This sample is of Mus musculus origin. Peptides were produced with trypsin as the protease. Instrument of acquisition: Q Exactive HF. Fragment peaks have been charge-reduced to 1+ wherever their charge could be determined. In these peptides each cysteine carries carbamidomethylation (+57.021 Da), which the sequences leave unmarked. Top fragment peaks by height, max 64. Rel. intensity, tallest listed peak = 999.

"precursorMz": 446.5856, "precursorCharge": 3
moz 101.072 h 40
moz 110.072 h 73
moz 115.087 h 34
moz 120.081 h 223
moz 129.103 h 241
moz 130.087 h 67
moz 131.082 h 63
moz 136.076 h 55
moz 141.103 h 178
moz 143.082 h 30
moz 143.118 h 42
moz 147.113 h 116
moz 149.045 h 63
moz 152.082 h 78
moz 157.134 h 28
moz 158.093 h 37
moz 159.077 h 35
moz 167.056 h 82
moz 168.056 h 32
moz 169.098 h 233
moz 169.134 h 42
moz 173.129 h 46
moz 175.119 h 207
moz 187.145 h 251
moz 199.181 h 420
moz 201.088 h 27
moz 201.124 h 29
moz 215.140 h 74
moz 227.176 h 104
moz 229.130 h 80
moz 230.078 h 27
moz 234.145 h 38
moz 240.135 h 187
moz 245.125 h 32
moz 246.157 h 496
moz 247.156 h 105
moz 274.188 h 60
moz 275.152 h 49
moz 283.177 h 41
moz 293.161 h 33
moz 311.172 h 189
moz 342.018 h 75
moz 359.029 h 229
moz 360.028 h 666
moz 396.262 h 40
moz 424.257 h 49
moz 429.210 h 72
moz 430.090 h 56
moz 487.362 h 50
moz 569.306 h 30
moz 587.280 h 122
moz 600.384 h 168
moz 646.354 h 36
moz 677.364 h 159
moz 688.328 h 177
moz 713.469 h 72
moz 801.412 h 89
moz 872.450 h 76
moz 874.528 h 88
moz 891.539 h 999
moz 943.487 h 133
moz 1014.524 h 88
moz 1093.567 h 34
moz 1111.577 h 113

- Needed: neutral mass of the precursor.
  With 1.00728 as the proton mass, (m/z − 1.00728) × 3 = 1336.735 Da.

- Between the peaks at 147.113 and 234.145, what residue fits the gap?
  The difference is 87.032, which corresponds to serine (S), residue mass 87.032.

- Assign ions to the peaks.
  147.113 y1, 234.145 y2, 587.280 y5, 688.328 y6, 801.412 y7, 872.450 y8, 943.487 y9, 1014.524 y10, 1111.577 y11, 227.176 b2, 129.103 y1-H2O, 130.087 y1-NH3, 1093.567 y11-H2O, 199.181 a2, 240.135 internal PAA, 311.172 internal PAAA, 424.257 internal PAAAL, 110.072 Imm-H

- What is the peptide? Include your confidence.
  1. LLPAAALTSEHSK (prob. 0.99)